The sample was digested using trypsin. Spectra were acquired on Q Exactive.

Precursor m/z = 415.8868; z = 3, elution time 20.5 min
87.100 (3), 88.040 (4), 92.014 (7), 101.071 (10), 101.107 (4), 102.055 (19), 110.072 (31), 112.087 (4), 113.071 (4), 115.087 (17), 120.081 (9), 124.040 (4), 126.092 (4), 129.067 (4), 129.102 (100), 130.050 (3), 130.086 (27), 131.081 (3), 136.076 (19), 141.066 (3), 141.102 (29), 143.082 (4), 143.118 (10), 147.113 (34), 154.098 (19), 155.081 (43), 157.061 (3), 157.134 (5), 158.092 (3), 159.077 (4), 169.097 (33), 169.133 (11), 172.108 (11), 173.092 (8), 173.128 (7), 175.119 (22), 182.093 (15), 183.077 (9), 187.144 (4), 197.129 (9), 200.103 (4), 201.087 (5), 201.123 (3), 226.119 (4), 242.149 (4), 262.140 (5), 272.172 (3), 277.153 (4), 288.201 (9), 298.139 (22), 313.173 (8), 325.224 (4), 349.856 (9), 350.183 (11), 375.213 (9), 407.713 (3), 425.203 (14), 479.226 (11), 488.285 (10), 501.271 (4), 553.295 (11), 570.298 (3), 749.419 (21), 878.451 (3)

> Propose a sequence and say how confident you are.
QAPAEPVKYDK (confidence 0.99)

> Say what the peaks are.
* 88.040 = imm D
* 101.071 = a1
* 101.107 = imm K
* 102.055 = imm E
* 129.102 = y1-H2O
* 130.086 = y1-NH3
* 136.076 = imm Y
* 147.113 = y1
* 172.108 = a2
* 182.093 = b2-H2O
* 183.077 = b2-NH3
* 200.103 = b2
* 262.140 = y2
* 277.153 = y4++
* 298.139 = internal PAE
* 325.224 = internal PVK
* 350.183 = b4-H2O
* 375.213 = y6++
* 425.203 = y3
* 479.226 = b5-H2O
* 488.285 = internal PVKY
* 553.295 = y4
* 749.419 = y6

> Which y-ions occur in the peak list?
y1, y2, y3, y4 and y6.